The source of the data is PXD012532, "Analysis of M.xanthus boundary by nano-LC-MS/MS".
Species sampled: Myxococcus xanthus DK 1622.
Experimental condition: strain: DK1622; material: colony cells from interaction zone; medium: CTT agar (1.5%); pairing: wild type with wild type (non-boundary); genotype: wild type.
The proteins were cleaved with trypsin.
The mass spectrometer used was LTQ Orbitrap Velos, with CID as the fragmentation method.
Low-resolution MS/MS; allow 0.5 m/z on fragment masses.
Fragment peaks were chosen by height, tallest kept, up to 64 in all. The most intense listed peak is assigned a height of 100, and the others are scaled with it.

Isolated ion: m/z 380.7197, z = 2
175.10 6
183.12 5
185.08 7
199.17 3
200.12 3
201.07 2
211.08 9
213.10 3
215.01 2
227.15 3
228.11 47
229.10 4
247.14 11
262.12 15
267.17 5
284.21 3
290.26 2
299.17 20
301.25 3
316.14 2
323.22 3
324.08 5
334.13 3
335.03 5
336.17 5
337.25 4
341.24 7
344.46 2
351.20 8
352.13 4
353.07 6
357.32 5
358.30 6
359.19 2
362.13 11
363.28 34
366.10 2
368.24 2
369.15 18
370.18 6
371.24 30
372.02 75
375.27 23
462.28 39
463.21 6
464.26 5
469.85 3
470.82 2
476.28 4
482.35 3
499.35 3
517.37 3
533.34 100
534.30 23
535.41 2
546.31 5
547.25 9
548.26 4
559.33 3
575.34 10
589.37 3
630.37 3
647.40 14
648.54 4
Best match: LNASISR - 95%
Monoisotopic mass: 759.4239 Da | Mass error: +1.2 ppm | Share of listed intensity explained: 62% | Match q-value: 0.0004 | Measured neutral mass: 759.425 Da
Fragment matches: 175.10 [y(1)] | 211.08 [b(2)-NH3] | 228.11 [b(2)] | 262.12 [y(2)] | 299.17 [b(3)] | 368.24 [b(4)-H2O] | 369.15 [b(4)-NH3] | 370.18 [b(4)-NH3 13C] | 372.02 [p-H2O^2] | 375.27 [y(3)] | 462.28 [y(4)] | 463.21 [y(4) 13C] | 482.35 [b(5)-NH3] | 499.35 [b(5)] | 533.34 [y(5)] | 534.30 [y(5) 13C] | 630.37 [y(6)-NH3] | 647.40 [y(6)] | 648.54 [y(6) 13C]